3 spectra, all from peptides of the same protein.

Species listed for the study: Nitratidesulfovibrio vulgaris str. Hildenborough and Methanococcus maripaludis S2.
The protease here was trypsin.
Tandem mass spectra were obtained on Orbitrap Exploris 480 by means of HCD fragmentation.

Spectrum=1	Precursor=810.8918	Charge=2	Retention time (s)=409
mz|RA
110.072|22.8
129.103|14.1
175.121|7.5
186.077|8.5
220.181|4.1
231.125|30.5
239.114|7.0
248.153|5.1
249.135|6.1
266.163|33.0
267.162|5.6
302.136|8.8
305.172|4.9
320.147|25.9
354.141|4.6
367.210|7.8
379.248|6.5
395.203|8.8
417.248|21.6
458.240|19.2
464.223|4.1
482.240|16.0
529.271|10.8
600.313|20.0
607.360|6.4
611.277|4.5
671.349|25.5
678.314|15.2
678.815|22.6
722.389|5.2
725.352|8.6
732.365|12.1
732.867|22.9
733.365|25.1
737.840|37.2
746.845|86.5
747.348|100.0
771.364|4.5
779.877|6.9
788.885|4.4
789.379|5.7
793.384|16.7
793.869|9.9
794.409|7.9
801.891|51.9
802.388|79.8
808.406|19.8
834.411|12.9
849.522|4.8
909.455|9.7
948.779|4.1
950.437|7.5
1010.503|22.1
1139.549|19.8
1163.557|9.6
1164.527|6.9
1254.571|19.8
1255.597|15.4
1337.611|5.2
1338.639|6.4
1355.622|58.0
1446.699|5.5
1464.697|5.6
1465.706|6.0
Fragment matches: [(175.121, "y1 +R"), (458.240, "y4 +GPE"), (529.271, "y5 +A"), (600.313, "y6 +A"), (671.349, "y7 +A"), (808.406, "y8 +H"), (909.455, "y9 +T"), (1010.503, "y10 +T"), (1139.549, "y11 +E"), (1254.571, "y12 +D"), (1355.622, "y13 +T"), (678.314, "y13++"), (746.845, "y14++ +H"), (266.163, "b2 +KH"), (367.210, "b3 +T"), (482.240, "b4 +D"), (611.277, "b5 +E"), (950.437, "b8 +TTH"), (1163.557, "b11 +AAA"), (1337.611, "y13-H2O"), (737.840, "y14-H2O++"), (248.153, "b2-H2O"), (249.135, "b2-NH3"), (464.223, "b4-H2O"), (801.891, "parent-H2O++"), (802.388, "parent-NH3++"), (239.114, "int HT"), (354.141, "int HTD"), (110.072, "Imm-H"), (678.815, "y13++ iso1"), (747.348, "y14++ iso1")]
Possible identities:
  KHTDETTHAAAGPER, probability 99%

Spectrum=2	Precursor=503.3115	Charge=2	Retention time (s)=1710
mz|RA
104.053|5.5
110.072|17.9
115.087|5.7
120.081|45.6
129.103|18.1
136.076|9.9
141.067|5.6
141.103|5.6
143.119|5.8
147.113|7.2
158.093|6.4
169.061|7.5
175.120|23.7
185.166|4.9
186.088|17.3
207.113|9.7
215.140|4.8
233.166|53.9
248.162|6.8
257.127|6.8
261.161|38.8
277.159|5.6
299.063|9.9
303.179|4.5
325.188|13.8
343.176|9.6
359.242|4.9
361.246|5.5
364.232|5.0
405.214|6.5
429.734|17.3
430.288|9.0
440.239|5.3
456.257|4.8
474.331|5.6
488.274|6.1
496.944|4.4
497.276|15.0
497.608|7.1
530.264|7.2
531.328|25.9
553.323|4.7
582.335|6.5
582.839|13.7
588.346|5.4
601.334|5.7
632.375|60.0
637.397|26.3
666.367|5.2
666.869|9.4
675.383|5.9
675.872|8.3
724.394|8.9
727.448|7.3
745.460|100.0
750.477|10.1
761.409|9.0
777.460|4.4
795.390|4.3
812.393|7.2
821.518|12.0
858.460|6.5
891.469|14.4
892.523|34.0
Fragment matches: [(175.120, "y1 +R"), (359.242, "y3 +IA"), (531.328, "y5 +TA"), (632.375, "y6 +T"), (745.460, "y7 +L"), (892.523, "y8 +F"), (261.161, "b2 +IF"), (158.093, "y1-NH3"), (727.448, "y7-H2O"), (364.232, "y7-H2O++"), (233.166, "a2"), (215.140, "int LT"), (120.081, "Imm-F")]
Possible identities:
  IFLTTAIAR, probability 99%

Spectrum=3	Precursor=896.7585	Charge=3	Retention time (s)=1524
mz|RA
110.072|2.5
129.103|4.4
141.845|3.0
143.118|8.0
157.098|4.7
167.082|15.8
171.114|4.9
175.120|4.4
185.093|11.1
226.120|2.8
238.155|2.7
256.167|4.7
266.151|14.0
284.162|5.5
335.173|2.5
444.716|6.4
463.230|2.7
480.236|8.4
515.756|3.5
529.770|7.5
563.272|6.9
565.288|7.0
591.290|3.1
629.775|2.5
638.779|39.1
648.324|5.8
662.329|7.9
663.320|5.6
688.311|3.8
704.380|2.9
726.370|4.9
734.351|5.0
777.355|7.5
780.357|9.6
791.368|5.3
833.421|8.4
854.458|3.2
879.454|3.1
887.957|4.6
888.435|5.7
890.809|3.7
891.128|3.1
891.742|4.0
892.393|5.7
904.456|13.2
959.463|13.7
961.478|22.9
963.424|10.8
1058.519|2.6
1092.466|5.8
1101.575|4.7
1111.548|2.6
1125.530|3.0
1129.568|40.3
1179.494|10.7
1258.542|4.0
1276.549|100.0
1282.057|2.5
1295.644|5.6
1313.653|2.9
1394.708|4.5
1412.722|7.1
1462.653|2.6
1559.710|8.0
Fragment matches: [(175.120, "y1 +R"), (591.290, "y4 +TWE"), (662.329, "y5 +A"), (777.355, "y6 +D"), (963.424, "y8 +AD"), (1092.466, "y9 +E"), (1179.494, "y10 +S"), (1276.549, "y11 +P"), (638.779, "y11++"), (688.311, "y12++ +V"), (1462.653, "y13 +S"), (1559.710, "y14 +P"), (780.357, "y14++"), (171.114, "b2 +AV"), (704.380, "b7"), (833.421, "b8 +E"), (904.456, "b9 +A"), (961.478, "b10 +G"), (529.770, "b11++ +P"), (1129.568, "b12 +A"), (565.288, "b12++"), (1313.653, "b14 +PS"), (1412.722, "b15 +V"), (1258.542, "y11-H2O"), (629.775, "y11-H2O++"), (1111.548, "b12-H2O"), (1295.644, "b14-H2O"), (648.324, "b14-H2O++"), (1394.708, "b15-H2O"), (143.118, "a2"), (1101.575, "a12"), (157.098, "int PS-CO"), (167.082, "int PS-H2O"), (185.093, "int PS"), (226.120, "int AGP"), (266.151, "int PAP"), (284.162, "int PSV"), (463.230, "int PLHD"), (110.072, "Imm-H")]
Possible identities:
  AVPLHDAEAGPAPSVPSEADDATWER, probability 99%

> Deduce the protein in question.
DUF697 domain-containing protein (DVU_2282, Q729R7, Nitratidesulfovibrio vulgaris).

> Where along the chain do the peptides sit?
IFLTTAIAR (139-147), KHTDETTHAAAGPER (323-337), AVPLHDAEAGPAPSVPSEADDATWER (410-435).

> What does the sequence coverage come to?
Coverage 10% (50/516 residues).